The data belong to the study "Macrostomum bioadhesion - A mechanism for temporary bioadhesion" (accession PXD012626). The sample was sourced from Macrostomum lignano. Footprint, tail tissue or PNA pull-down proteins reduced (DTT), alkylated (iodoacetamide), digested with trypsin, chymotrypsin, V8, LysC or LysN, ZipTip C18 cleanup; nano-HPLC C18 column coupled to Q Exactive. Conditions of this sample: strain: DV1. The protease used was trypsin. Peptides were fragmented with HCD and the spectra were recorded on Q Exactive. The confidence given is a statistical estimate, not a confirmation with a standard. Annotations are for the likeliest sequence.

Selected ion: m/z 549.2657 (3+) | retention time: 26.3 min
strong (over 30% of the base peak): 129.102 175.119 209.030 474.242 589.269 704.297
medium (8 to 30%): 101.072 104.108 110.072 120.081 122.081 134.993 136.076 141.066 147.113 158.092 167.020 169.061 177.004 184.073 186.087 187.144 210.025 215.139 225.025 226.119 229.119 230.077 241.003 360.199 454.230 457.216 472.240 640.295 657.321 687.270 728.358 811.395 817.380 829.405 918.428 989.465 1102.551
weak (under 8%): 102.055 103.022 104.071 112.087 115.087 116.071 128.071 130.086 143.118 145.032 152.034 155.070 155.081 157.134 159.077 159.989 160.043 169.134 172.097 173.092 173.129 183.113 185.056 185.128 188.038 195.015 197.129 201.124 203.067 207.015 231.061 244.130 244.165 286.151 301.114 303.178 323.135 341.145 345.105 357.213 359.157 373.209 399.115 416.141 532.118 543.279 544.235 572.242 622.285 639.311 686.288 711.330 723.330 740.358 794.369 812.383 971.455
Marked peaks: 175.119 (y1+ +R); 303.178 (y2+ +Q); 360.199 (y3+ +G); 474.242 (y4+ +N); 589.269 (y5+ +D); 704.297 (y6+ +D); 817.380 (y7+ +L); 918.428 (y8+ +T); 989.465 (y9+ +A); 1102.551 (y10+ +L); 186.087 (b2+ +AN); 301.114 (b3+ +D); 416.141 (b4+ +D); 544.235 (b5+ +K); 657.321 (b6+ +L); 728.358 (b7+ +A); 829.405 (b8+ +T); 286.151 (y2-NH3+); 457.216 (y4-NH3+); 572.242 (y5-NH3+); 686.288 (y6-H2O+); 687.270 (y6-NH3+); 971.455 (y9-H2O+); 169.061 (b2-NH3+); 399.115 (b4-NH3+); 639.311 (b6-H2O+); 640.295 (b6-NH3+); 711.330 (b7-NH3+); 811.395 (b8-H2O+); 812.383 (b8-NH3+); 158.092 (a2+); 155.081 (AT-H2O internal); 157.134 (LA-CO internal); 173.092 (AT internal); 185.128 (LA internal); 187.144 (TL-CO internal); 197.129 (TL-H2O internal); 201.124 (LD-CO internal); 203.067 (DD-CO internal); 215.139 (TL internal); 229.119 (LD internal); 230.077 (ND internal); 231.061 (DD internal); 244.130 (DK internal); 345.105 (NDD internal); 357.213 (DKL internal); 359.157 (DDK internal); 472.240 (DDKL internal); 101.072 (imm(Q)); 112.087 (imm(R-NH3))
Match: ANDDKLATLDDNGQR
Confidence in the match: 99%
Lower-ranked matches: none
Modified residues: none; Calculated mass: 1644.7703 Da; Precursor error: +3.0 ppm; Bonds covered: 13 of 14; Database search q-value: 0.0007; Precursor neutral mass: 1644.775 Da; Order not shown by the fragments: A1-N2